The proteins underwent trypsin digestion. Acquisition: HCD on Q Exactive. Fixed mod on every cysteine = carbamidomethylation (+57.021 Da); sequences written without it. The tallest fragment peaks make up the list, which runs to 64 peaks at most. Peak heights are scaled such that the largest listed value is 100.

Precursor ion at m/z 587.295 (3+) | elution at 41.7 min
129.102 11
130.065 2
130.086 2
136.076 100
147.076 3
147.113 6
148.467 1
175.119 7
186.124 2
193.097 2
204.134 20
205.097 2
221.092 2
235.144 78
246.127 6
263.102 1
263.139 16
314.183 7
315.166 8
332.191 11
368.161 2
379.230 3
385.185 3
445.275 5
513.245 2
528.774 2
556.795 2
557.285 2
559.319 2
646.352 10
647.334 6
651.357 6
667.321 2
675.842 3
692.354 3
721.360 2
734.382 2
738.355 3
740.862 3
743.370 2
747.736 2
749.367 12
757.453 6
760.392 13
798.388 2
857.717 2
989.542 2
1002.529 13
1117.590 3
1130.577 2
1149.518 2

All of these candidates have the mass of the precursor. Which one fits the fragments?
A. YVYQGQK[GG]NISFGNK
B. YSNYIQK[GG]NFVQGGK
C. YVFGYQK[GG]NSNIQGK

The answer is C. Ion types: b and y; matched: 3 for A, 2 for B and 13 for C.

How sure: 0.99
Ions assigned:
y1-H2O	129.102
y1-NH3	130.086
imm(Y)	136.076
y1	147.113
y2-H2O	186.124
int. GY-CO	193.097
y2	204.134
int. FG	205.097
int. GY	221.092
a2	235.144
b2	263.139
y3-H2O	314.183
y3-NH3	315.166
y3	332.191
int. FGY	368.161
y4	445.275
y9-H2O 2+	556.795
y9-NH3 2+	557.285
y5	559.319
y6	646.352
y10 2+	647.334
y11-NH3 2+	667.321
y11 2+	675.842
y12-NH3 2+	740.862
y7-NH3	743.370
y12 2+	749.367
y7	760.392
b13-H2O 2+	798.388
y8	1002.529
y9	1130.577